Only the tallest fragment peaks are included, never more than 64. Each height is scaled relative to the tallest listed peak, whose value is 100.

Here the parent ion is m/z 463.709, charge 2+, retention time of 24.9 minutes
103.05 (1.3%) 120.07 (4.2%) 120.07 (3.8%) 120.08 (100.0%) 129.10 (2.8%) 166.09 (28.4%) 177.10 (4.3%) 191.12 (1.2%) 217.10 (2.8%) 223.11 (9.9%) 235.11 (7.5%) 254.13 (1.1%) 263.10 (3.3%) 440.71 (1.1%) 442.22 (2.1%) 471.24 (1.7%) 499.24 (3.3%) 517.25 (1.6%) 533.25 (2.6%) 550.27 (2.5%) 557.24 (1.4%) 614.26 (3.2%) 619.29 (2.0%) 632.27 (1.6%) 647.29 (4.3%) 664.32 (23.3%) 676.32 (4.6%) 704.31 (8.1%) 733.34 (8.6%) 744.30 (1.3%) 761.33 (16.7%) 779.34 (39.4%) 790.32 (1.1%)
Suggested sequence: FDNRGGGGF
Probability: 99%
Runners-up: -
Mods: none; Intensity explained: 87%; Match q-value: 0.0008; Source protein: Heterogeneous nuclear ribonucleoprotein U-like protein 1 (HNRNPUL1, Q9BUJ2); Protein's organism: Homo sapiens; Neutral mass: 925.403 Da; Residues the ladder does not order: none
Ions assigned: 120.08 (immonium F), 166.09 (y1), 223.11 (y2), 235.11 (a2), 263.10 (b2), 533.25 (b4), 550.27 (y6), 619.29 (a6), 647.29 (b6), 664.32 (y7), 676.32 (a7), 704.31 (b7), 733.34 (a8), 744.30 (b8-NH3), 761.33 (b8), 779.34 (y8)

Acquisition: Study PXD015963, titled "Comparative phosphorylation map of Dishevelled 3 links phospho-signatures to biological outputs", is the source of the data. Material from Homo sapiens was analysed. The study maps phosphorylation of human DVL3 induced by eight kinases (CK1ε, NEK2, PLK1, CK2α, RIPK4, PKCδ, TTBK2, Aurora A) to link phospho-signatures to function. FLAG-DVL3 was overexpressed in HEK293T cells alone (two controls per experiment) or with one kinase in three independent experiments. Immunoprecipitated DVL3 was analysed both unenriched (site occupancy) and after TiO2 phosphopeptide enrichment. Sample details: strain: HEK293T; material: cells, anti-FLAG immunoprecipitate (DVL3 gel band); genotype: FLAG-DVL3 overexpression; treatment: PLK1 co-expression; extract: unenriched digest. Proteolysis: trypsin. Fragmentation by HCD; spectra measured on LTQ Orbitrap Elite.